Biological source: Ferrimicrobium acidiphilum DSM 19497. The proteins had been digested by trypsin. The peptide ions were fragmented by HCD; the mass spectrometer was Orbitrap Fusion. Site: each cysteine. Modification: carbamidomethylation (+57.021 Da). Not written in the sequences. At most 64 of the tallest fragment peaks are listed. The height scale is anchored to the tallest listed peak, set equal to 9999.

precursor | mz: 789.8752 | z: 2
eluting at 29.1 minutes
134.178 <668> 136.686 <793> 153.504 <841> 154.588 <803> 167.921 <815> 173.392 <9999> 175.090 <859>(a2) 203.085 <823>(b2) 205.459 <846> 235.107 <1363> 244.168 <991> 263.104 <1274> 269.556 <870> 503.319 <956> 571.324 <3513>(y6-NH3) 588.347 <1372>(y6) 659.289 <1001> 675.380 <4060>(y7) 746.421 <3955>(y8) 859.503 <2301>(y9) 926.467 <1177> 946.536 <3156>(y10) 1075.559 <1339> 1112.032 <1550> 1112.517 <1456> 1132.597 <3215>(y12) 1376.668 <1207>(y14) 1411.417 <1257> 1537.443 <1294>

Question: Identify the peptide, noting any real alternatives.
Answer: AMDEGESLASGTALAR (firm)